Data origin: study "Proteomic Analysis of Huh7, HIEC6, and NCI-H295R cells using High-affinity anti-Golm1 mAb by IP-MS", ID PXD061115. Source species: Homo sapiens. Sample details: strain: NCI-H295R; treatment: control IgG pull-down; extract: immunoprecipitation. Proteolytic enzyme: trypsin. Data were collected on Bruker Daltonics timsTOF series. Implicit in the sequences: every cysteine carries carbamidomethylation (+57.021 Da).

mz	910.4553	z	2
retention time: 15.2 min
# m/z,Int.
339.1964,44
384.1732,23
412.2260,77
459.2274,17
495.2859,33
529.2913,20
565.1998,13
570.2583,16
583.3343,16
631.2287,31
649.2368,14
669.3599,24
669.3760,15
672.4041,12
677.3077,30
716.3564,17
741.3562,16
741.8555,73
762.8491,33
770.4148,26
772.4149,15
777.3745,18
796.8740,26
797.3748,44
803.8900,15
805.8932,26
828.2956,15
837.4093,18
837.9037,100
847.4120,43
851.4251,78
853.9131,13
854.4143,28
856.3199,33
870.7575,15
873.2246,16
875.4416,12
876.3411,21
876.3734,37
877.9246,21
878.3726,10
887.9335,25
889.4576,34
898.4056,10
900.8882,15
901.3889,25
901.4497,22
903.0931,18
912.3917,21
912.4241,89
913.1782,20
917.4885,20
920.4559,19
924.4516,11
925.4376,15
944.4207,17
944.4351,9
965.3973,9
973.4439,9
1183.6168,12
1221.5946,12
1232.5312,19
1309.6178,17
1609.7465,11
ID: LPQPSDQHFTSAVHQK
Assignment confidence: almost certain, 99%
Lower-ranked matches: none in contention
Modifications: none
Monoisotopic mass: 1818.9013 Da
Cleavages seen: 9 of 15
Source protein: Unconventional myosin-VI (MYO6, Q9UM54)
Protein positions: 535-550
Protein's organism: Homo sapiens
Precursor neutral mass: 1818.896 Da
Fragment matches: [(339.1964, "b3"), (412.2260, "y3"), (669.3599, "y6"), (741.3562, "y13(2+)"), (770.4148, "y7"), (796.8740, "y14-17(2+)"), (797.3748, "y14-17(2+) isotope"), (837.4093, "b15(2+)"), (853.9131, "y15(2+)"), (901.4497, "prec-18(2+)"), (917.4885, "y8"), (1309.6178, "b12"), (1609.7465, "y14")]